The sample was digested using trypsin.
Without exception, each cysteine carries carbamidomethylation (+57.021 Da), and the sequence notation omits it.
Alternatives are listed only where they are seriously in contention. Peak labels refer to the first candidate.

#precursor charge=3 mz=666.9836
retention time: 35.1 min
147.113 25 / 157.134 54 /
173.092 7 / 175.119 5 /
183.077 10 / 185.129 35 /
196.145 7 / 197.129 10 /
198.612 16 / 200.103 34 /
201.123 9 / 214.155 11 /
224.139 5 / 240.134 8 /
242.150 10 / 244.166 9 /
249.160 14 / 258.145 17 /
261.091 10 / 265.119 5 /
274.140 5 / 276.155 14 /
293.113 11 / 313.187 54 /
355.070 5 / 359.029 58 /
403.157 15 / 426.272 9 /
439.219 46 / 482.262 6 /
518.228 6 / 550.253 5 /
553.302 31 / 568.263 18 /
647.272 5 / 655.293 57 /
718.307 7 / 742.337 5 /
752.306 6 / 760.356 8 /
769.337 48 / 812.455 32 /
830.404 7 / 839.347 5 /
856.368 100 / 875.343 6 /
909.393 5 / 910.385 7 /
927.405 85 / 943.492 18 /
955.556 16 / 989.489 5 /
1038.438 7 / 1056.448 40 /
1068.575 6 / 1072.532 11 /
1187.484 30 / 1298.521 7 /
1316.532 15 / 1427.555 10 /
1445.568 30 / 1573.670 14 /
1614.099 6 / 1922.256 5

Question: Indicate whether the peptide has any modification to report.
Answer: No modification to report.

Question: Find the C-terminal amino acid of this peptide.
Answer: Lysine, written K.

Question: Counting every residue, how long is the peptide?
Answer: Peptide length = 17 residues.

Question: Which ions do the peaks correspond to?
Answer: 147.113 is y1 +K, 276.155 is y2 +E, 439.219 is y3 +Y, 568.263 is y4 +E, 655.293 is y5 +S, 769.337 is y6 +N, 856.368 is y7 +S, 927.405 is y8 +A, 1056.448 is y9 +E, 1187.484 is y10 +M, 1316.532 is y11 +E, 1445.568 is y12 +E, 1573.670 is y13 +K, 185.129 is b2 +IA, 313.187 is b3 +Q, 426.272 is b4 +I, 812.455 is b7 +KEE, 943.492 is b8 +M, 1072.532 is b9 +E, 258.145 is y2-H2O, 550.253 is y4-H2O, 752.306 is y6-NH3, 839.347 is y7-NH3, 909.393 is y8-H2O, 910.385 is y8-NH3, 1038.438 is y9-H2O, 1298.521 is y11-H2O, 1427.555 is y12-H2O, 157.134 is a2, 200.103 is internal AQ, 214.155 is internal QI-CO, 242.150 is internal QI, 261.091 is internal EM, 265.119 is internal EY-CO, 293.113 is internal EY, 518.228 is internal KEEM

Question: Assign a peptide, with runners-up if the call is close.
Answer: IAQIKEEMEASNSEYEK (99%)

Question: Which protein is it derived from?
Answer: Heat shock protein HSP60, putative (A0A3Q0KC41), residues 369 to 385; the same sequence is also encoded elsewhere (other genes: 1).

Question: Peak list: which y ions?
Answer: y1, y2, y3, y4, y5, y6, y7, y8, y9, y10, y11, y12 and y13.

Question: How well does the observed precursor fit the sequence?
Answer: The calculated m/z is 666.9823, so the error is +1.9 ppm.